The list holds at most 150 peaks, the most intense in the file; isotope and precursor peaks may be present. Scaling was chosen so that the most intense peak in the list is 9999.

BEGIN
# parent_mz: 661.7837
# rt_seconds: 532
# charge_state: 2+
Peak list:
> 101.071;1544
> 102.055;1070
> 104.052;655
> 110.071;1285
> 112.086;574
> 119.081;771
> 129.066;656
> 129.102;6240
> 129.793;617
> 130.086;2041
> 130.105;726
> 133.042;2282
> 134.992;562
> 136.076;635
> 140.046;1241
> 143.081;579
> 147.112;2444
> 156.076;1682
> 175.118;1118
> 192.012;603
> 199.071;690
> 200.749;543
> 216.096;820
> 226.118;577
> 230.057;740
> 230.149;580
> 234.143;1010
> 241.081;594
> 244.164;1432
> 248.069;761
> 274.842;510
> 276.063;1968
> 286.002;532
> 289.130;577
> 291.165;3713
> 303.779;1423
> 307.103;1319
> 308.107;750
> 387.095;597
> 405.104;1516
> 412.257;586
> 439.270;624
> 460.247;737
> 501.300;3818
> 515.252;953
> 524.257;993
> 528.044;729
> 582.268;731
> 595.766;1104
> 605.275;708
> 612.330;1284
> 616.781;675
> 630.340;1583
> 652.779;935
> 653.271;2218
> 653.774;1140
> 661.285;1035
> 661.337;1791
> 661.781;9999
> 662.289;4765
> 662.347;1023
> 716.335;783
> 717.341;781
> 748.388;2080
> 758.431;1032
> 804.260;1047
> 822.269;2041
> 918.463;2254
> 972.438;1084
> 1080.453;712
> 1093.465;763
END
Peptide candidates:
#1 C[Carbamidomethyl]DEC[Carbamidomethyl]KEPIGSK [99%]
PTMs: carbamidomethylation on C1 and carbamidomethylation on C4; Error: -8.6 ppm; Intensity explained: 55%; Bond coverage: 8 of 10; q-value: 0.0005; From protein: Testin-like (LOC116301241, A0A6P8IHD7); Residues: 407-417; Order not fixed by the main ion series: C1-D2, P7-I8
Fragment assignments: 147.11 [y1 +K] | 234.14 [y2 +S] | 291.17 [y3 +G] | 501.30 [y5 +PI] | 630.34 [y6 +E] | 758.43 [y7 +K] | 918.46 [y8 +C[Carbamidomethyl]] | 524.26 [y9(2+) +E] | 276.06 [b2 +C[Carbamidomethyl]D] | 405.10 [b3 +E] | 822.27 [b6 +C[Carbamidomethyl]KE] | 129.10 [y1-18] | 130.09 [y1-17] | 612.33 [y6-18] | 515.25 [y9-18(2+)] | 387.10 [b3-18] | 804.26 [b6-18] | 133.04 [a1] | 248.07 [a2] | 652.78 [prec-18(2+)] | 653.27 [prec-17(2+)] | 661.78 [prec(2+)] | 289.13 [int(C[Carbamidomethyl]K)] | 102.06 [imm(E)] | 130.11 [y1-18 13C] | 653.77 [prec-17(2+) 13C]

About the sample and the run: The sample is from Actinia fragacea. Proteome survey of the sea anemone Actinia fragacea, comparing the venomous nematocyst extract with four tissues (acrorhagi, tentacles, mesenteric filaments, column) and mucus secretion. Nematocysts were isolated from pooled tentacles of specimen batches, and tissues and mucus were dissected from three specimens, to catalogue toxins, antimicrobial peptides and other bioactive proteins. The proteins were cleaved with trypsin. The mass spectrometer used was Q Exactive HF, with HCD as the fragmentation method.